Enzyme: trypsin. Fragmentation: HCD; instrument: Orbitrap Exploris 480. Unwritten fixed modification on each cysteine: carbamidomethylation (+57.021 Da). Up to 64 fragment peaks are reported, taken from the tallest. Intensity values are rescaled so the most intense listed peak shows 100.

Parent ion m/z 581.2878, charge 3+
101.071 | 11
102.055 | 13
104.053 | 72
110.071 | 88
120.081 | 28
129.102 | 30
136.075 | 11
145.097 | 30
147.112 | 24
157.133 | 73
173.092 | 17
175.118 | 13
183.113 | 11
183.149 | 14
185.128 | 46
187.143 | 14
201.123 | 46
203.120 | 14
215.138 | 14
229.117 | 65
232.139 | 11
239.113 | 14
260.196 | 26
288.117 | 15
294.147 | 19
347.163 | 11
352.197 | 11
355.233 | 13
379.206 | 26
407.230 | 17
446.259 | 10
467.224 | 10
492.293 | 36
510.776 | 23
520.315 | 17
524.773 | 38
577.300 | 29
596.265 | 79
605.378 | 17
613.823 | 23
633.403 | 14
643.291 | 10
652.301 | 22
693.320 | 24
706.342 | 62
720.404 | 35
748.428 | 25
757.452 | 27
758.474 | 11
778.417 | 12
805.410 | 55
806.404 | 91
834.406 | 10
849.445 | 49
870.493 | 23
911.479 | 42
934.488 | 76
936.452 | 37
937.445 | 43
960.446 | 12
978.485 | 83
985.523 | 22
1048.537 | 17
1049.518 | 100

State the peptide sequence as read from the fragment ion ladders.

From precursor m/z 581.2878 and charge 3+, the neutral mass comes to 1740.842 Da.

y series read C-terminus first; origin at water plus a proton (19.018):
y1 147.112: +128.094 = K
y2 260.196: +113.084 = L/I
y(n) 446.259: +186.063 = a gap (could be W, or A + D, or E + G, in either order)
y(n) 577.300: +131.041 = M
y(n) 706.342: +129.042 = E
y(n) 805.410: +99.068 = V
y(n) 936.452: +131.042 = M
What is left from the last y ion to MH+: 805.40 = residues left unassigned

Start at 1.007 (a proton) and follow the b series from the N-terminus:
b2 239.113: +238.106 = a gap (could be H + T, in either order)
b3 352.197: +113.084 = L/I
b4 467.224: +115.027 = D
b5 596.265: +129.041 = E
b6 693.320: +97.055 = P
b7 806.404: +113.084 = L/I
b8 937.445: +131.041 = M

These steps get as far as [238.106 Da]LDEPLMVEM[186.063 Da]LK, leaving the gaps open. Any L could be I.

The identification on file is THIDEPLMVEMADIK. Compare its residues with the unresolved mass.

TH weighs 238.107, for the gap of 238.106.
AD weighs 186.064, for the gap of 186.063.
Whole peptide: calculated 1740.843 Da, measured 1740.842.

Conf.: confident, 99%
Fragment ions:
- 102.055: E immonium
- 104.053: M immonium
- 110.071: H immonium
- 129.102: y1-H2O
- 147.112: y1
- 239.113: b2
- 260.196: y2
- 347.163: b6²⁺
- 352.197: b3
- 446.259: y4
- 467.224: b4
- 577.300: y5
- 596.265: b5
- 693.320: b6
- 706.342: y6
- 805.410: y7
- 806.404: b7
- 936.452: y8
- 937.445: b8
Likely interfering peptide: IDGEDLLIM(+15.99)K/2 at m/z 581.80, with b2 229.117, y2 294.147, y3 407.230, y4 520.315, y5 633.403, b6 643.291, y6 748.428, y8 934.488, y9 1049.518